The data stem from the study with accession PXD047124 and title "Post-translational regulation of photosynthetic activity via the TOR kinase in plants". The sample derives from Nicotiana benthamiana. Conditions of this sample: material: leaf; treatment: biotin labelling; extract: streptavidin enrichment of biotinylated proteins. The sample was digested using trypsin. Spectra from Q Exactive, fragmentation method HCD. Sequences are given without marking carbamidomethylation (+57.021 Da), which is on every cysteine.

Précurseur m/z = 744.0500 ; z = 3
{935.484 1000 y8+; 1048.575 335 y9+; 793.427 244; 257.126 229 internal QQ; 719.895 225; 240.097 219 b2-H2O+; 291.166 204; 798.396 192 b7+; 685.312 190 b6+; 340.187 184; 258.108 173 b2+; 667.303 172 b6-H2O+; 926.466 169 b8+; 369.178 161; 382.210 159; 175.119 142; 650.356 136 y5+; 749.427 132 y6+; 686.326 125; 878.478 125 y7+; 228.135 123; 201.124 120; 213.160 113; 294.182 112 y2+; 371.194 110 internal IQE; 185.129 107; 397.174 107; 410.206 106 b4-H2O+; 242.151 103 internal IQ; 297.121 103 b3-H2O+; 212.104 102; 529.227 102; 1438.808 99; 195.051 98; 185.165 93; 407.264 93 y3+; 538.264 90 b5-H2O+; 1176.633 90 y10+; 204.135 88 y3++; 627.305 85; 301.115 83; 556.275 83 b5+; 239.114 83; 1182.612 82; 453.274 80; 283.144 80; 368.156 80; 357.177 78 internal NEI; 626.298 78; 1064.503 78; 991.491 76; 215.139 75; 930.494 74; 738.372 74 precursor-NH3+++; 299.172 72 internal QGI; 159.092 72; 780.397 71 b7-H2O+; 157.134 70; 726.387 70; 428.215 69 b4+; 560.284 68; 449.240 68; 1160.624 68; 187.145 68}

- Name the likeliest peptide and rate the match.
  EQGIQEIQQQIGEVNEIFK (99%)

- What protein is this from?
  Syntaxin-22-like (LOC104218856, A0A1U7VMZ8, Nicotiana sylvestris), residues 187 to 205; number of other genes with the same peptide: 2.

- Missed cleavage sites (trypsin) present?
  No, none.

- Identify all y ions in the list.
  y2, y3, y5, y6, y7, y8, y9 and y10.

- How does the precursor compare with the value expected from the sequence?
  The expected m/z is 744.0499, making the error +0.2 ppm.